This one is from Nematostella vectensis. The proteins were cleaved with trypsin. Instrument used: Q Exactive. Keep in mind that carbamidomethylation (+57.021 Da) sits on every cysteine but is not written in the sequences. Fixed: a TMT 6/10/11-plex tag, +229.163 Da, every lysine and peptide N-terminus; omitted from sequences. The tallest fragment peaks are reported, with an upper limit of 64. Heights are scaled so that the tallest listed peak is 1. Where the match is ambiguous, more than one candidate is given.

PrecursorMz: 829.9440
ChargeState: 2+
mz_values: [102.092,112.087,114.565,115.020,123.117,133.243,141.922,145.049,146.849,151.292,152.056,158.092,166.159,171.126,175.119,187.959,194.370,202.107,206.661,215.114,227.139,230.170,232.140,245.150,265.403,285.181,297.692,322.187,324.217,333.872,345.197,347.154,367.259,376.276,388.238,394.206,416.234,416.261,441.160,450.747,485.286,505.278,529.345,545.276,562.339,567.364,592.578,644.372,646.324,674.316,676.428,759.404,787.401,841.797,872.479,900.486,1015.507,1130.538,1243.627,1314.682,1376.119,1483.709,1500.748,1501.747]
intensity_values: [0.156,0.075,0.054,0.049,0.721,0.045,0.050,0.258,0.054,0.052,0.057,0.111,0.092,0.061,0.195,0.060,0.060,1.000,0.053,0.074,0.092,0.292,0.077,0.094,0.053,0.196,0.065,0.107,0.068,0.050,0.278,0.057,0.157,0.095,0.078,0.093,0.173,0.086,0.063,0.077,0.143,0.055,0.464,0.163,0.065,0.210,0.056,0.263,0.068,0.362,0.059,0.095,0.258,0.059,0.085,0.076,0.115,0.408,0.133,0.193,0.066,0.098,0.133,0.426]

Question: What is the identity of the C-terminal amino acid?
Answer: R = arginine.

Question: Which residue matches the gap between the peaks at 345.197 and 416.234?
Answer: gap=71.037; residue=alanine (A); residue mass=71.037

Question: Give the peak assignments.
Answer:
112.087	Imm-R-NH3
158.092	y1-NH3
175.119	y1
215.114	y2-NH3
230.170	tag ion
232.140	y2
345.197	b1
388.238	a2
416.234	b2
416.261	y4
529.345	y5
545.276	b3
644.372	y6
646.324	a4
674.316	b4
759.404	y7
787.401	b5
872.479	y8
900.486	b6
1015.507	b7
1130.538	b8
1243.627	b9
1314.682	y12

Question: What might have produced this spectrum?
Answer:
- DAEEIIDDLIAGR (high)